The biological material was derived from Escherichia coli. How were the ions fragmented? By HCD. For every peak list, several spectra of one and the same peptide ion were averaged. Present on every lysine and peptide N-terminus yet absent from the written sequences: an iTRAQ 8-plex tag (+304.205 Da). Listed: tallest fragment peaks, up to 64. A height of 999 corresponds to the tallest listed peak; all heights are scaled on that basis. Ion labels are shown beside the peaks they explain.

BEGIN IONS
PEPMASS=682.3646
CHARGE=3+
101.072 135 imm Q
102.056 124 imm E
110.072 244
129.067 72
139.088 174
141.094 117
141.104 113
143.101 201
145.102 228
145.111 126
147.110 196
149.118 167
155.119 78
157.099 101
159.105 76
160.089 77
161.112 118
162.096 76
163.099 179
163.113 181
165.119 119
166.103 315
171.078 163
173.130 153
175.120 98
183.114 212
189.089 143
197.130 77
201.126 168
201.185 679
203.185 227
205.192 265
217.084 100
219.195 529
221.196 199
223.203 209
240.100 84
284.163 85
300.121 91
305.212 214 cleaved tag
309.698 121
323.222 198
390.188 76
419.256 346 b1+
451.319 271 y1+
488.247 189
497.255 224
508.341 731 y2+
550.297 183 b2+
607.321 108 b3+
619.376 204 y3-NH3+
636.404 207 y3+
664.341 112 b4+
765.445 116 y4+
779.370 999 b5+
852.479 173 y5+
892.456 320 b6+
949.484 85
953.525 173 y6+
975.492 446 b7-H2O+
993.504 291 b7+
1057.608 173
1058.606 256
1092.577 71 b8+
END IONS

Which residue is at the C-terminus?
The residue is lysine (K).

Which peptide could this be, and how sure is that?
  NMGGDITVTSEQGK, 0.99

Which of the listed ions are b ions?
b1, b2, b3, b4, b5, b6, b7 and b8.

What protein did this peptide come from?
Aerobic respiration control sensor protein ArcB (arcB, P0AEC3), residues 482 to 495.

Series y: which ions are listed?
y1, y2, y3, y4, y5 and y6.